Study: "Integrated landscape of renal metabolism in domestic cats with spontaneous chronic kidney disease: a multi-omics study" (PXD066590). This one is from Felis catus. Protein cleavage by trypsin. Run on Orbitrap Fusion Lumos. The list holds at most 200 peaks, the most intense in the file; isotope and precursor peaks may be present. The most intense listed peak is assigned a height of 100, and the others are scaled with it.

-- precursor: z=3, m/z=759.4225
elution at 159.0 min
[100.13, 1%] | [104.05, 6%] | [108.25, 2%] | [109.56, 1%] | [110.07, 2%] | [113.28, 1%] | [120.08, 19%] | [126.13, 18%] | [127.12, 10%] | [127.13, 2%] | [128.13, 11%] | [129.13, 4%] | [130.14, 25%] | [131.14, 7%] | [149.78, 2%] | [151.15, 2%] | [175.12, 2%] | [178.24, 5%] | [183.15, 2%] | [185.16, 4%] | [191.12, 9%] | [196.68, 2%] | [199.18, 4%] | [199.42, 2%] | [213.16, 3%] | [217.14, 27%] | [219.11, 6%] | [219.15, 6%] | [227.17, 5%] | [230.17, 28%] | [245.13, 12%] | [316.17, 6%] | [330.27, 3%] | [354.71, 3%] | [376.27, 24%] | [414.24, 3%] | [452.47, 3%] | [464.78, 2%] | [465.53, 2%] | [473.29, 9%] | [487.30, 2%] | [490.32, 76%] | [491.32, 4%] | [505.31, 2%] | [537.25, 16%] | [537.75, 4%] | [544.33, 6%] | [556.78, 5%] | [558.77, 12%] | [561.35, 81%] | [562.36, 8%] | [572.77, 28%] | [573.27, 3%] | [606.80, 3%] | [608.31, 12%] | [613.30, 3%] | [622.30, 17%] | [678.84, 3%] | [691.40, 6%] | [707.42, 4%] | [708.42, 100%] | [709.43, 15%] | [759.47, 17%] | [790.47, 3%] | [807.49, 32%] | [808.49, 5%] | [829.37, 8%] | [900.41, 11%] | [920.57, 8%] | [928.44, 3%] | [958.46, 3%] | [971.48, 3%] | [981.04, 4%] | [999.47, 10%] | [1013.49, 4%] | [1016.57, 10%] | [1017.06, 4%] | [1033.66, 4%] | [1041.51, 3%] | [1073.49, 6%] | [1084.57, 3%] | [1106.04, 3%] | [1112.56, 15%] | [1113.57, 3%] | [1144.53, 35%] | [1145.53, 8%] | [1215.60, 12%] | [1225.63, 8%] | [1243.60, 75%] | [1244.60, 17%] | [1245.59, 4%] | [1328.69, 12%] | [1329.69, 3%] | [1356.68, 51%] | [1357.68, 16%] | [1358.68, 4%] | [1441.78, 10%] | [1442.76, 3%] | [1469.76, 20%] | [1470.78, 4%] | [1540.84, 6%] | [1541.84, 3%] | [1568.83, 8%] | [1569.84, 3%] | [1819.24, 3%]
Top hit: MLAEDELRDAVLLVFANK(tmt) 99%
Modifications: a TMT 6/10/11-plex tag on K18
Elemental formula: C99[13C]4H171N24[15N]O30S
Calculated mass: 2275.2449 Da
Share of listed intensity explained: 84%
Bonds covered: 12 of 17
Taxon: Felis catus
Precursor neutral mass: 2275.246 Da
Fragment ions: y4 = 708.42, y3 = 561.35, y2 = 490.32, b11 = 1243.60, b12 = 1356.68, b10 = 1144.53, y5 = 807.49, b10 2+ = 572.77, whole tag = 230.17, a2 = 217.14, reporter ion = 130.14, y1 = 376.27, b13 = 1469.76, imm F = 120.08, reporter ion = 126.13, b11 2+ = 622.30, b11 iso1 = 1244.60, b12 iso1 = 1357.68, b9 2+ = 537.25, y4 iso1 = 709.43, b2 = 245.13, a12 = 1328.69, a11 = 1215.60, reporter ion = 128.13, reporter ion = 127.12, y16 2+ = 1016.57, a13 = 1441.78, y2-NH3 = 473.29, FA-CO internal = 191.12, y6 = 920.57, b14 = 1568.83, y3 iso1 = 562.36, b10 iso1 = 1145.53, reporter ion = 131.14, y3-NH3 = 544.33, y4-NH3 = 691.40, FA internal = 219.11, b9 = 1073.49, a14 = 1540.84, b3 = 316.17, imm M = 104.05, LL internal = 227.17, VL-CO internal = 185.16, b9 2+ iso1 = 537.75, y16 2+ iso1 = 1017.06, y2 iso1 = 491.32, b11 iso2 = 1245.59, y7 = 1033.66, b12 iso2 = 1358.68, reporter ion = 129.13, y15 2+ = 981.04, LL-CO internal = 199.18, a14 iso1 = 1541.84, b8 = 958.46, b10 2+ iso1 = 573.27, b14 iso1 = 1569.84, b11-H2O 2+ = 613.30, b12 2+ = 678.84, y5-NH3 = 790.47, VL internal = 213.16, y4 2+ = 354.71, a12 iso1 = 1329.69, reporter ion = 127.13